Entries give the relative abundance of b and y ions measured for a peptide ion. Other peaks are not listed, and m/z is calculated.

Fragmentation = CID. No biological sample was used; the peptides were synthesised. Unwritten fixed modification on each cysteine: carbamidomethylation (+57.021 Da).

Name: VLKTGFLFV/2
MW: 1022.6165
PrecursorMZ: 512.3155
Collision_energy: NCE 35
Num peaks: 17
213.160 24 b2
265.155 31 y2
341.255 9 b3
378.239 5 y3
380.242 2 b7++
442.302 2 b4
453.776 58 b8++
462.781 3 y8++
499.324 4 b5
525.307 3 y4
582.329 1 y5
646.392 12 b6
683.376 21 y6
759.476 53 b7
811.471 100 y7
906.545 26 b8
924.555 8 y8

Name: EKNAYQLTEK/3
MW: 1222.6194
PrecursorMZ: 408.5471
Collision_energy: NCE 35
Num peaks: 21
129.576 4 b2++
147.113 2 y1
245.647 9 y4++
258.145 2 b2
276.155 4 y2
303.648 5 b5++
309.676 10 y5++
367.677 28 b6++
372.188 3 b3
377.203 40 y3
391.208 14 y6++
424.219 6 b7++
426.727 8 y7++
443.225 1 b4
474.743 3 b8++
490.287 100 y4
539.264 1 b9++
547.796 2 y9++
606.288 5 b5
618.346 11 y5
734.347 4 b6

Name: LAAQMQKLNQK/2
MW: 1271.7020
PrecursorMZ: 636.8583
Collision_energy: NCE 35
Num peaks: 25
185.128 6 b2
256.166 7 b3
275.171 6 y2
384.224 11 b4
389.214 36 y3
442.755 2 b8++
445.250 5 y7++
499.776 11 b9++
502.298 37 y4
509.279 24 y8++
515.265 14 b5
544.798 100 y9++
563.805 9 b10++
580.316 63 y10++
630.393 26 y5
643.323 7 b6
758.452 34 y6
771.418 13 b7
884.502 40 b8
889.492 59 y7
998.545 22 b9
1017.551 12 y8
1088.588 13 y9
1126.604 18 b10
1159.625 1 y10

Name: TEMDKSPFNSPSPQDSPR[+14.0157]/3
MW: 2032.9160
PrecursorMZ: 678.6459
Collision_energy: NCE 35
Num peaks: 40
231.098 12 b2
286.187 2 y2
346.650 1 b6++
357.182 31 y6++
362.138 2 b3
373.219 11 y3
395.176 1 b7++
400.698 2 y7++
449.225 47 y8++
477.165 4 b4
488.246 7 y4
492.741 21 y9++
525.732 4 b9++
549.762 6 y10++
569.248 18 b10++
605.260 6 b5
616.305 5 y5
617.774 4 b11++
623.297 2 y11++
661.290 20 b12++
671.823 6 y12++
692.292 8 b6
709.816 1 b13++
713.358 27 y6
715.339 9 y13++
779.386 6 y14++
789.345 1 b7
800.390 10 y7
831.359 5 b15++
836.900 14 y15++
874.875 1 b16++
897.442 39 y8
902.420 100 y16++
936.413 7 b8
966.941 1 y17++
984.474 8 y9
1050.456 12 b9
1098.517 2 y10
1137.488 17 b10
1321.573 6 b12

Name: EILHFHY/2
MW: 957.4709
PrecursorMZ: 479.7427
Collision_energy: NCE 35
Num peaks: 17
182.081 50 y1
243.134 28 b2
247.142 2 b4++
302.137 24 y4++
319.140 15 y2
320.676 3 b5++
356.218 4 b3
358.679 64 y5++
389.206 100 b6++
415.221 25 y6++
466.208 58 y3
493.277 14 b4
603.267 59 y4
640.345 4 b5
716.352 85 y5
777.404 60 b6
829.436 1 y6

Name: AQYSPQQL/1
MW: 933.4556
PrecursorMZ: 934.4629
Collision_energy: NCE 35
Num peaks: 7
388.219 1 y3
450.198 3 b4
485.272 100 y4
572.304 32 y5
675.310 14 b6
735.367 26 y6
803.368 45 b7

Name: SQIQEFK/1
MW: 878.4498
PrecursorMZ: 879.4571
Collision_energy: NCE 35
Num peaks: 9
294.181 22 y2
329.182 18 b3
423.224 37 y3
457.241 17 b4
551.282 63 y4
586.283 72 b5
664.366 100 y5
733.352 32 b6
792.425 4 y6

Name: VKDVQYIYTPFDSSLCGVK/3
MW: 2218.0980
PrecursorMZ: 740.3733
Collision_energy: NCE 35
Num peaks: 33
303.203 1 y3
343.198 1 b3
423.740 2 b7++
442.266 1 b4
463.233 4 y4
505.271 5 b8++
506.742 3 y9++
555.795 100 b9++
570.325 4 b5
576.317 4 y5
604.322 1 b10++
605.792 24 y11++
663.349 6 y6
677.856 9 b11++
687.324 9 y12++
733.388 6 b6
750.381 9 y7
778.885 2 b13++
822.401 2 b14++
825.398 4 y14++
846.472 14 b7
865.408 13 y8
878.943 3 b15++
889.427 2 y15++
958.959 3 b16++
987.469 8 b17++
1009.535 13 b8
1012.477 8 y9
1037.004 17 b18++
1109.530 34 y10
1110.583 53 b9
1210.577 5 y11
1373.641 3 y12

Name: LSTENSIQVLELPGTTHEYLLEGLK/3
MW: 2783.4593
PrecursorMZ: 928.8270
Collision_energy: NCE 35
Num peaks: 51
280.176 1 y5++
317.218 4 y3
418.250 2 y7++
431.214 4 b4
446.261 3 y4
482.771 5 y8++
545.257 8 b5
551.301 5 y9++
559.345 3 y5
601.824 2 y10++
632.289 4 b6
652.348 6 y11++
672.429 4 y6
680.859 5 y12++
729.385 100 y13++
745.373 9 b7
785.927 53 y14++
835.492 10 y7
850.449 52 y15++
873.431 21 b8
906.991 95 y16++
910.973 51 b17++
956.525 31 y17++
964.535 6 y8
972.500 11 b9
975.494 5 b18++
1020.554 97 y18++
1057.026 6 b19++
1077.096 45 y19++
1085.584 7 b10
1101.594 6 y9
1113.568 4 b20++
1120.612 51 y20++
1170.110 7 b21++
1177.634 75 y21++
1202.642 5 y10
1214.626 11 b11
1234.631 5 b22++
1242.155 11 y22++
1263.142 6 b23++
1292.679 22 y23++
1303.689 3 y11
1319.684 3 b24++
1327.710 12 b12
1336.195 9 y24++
1360.711 5 y12
1424.763 3 b13
1457.763 23 y13
1481.785 2 b14
1570.848 6 y14
1699.890 4 y15

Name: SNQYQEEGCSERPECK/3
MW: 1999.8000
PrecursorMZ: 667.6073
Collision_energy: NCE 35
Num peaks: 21
202.082 4 b2
307.143 4 y2
330.141 7 b3
345.174 2 y5++
453.211 3 y7++
493.204 9 b4
533.239 6 y4
561.737 41 y9++
621.263 7 b5
626.258 18 y10++
690.780 35 y11++
734.792 2 b12++
750.305 2 b6
754.809 52 y12++
783.318 4 b13++
818.383 1 y6
836.341 100 y13++
847.839 4 b14++
879.348 1 b7
900.370 56 y14++
1122.467 1 y9

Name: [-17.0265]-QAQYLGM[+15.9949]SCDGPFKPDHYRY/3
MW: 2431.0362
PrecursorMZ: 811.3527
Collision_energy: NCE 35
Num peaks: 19
311.135 21 b3
425.696 2 y6++
474.198 18 b4
489.743 2 y7++
587.282 5 b5
611.804 2 y9++
638.305 6 y4
640.315 20 y10++
644.304 5 b6
697.828 2 y11++
777.843 4 y12++
791.339 2 b7
821.359 7 y13++
850.384 8 y6
894.877 7 y14++
923.388 100 y15++
979.930 32 y16++
1061.462 11 y17++
1279.622 3 y10

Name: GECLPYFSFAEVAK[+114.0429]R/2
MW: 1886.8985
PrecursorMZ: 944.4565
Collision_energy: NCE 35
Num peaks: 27
347.102 14 b3
417.257 6 y2
460.186 6 b4
488.294 13 y3
557.239 1 b5
587.362 12 y4
666.341 1 y10++
714.867 35 y11++
716.405 14 y5
720.302 4 b6
771.409 14 y12++
787.442 16 y6
851.424 9 y13++
867.371 11 b7
915.946 2 y14++
934.510 10 y7
1021.543 40 y8
1101.471 3 b9
1168.611 19 y9
1172.508 3 b10
1301.551 4 b11
1331.674 7 y10
1400.619 4 b12
1428.727 100 y11
1471.656 2 b13
1541.811 4 y12
1713.794 4 b14

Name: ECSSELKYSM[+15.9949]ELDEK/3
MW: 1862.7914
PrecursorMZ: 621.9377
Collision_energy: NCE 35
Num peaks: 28
276.155 12 y2
290.081 4 b2
377.113 2 b3
390.676 3 y6++
391.182 18 y3
434.192 13 y7++
464.145 1 b4
499.218 2 b8++
504.266 10 y4
515.724 14 y8++
542.734 1 b9++
579.771 73 y9++
593.187 3 b5
616.252 5 b10++
633.309 19 y5
636.313 71 y10++
680.773 3 b11++
700.834 30 y11++
706.271 1 b6
737.315 2 b12++
744.350 40 y12++
780.344 15 y6
787.866 100 y13++
794.829 12 b13++
859.350 5 b14++
867.376 12 y7
997.430 3 b8
1030.440 6 y8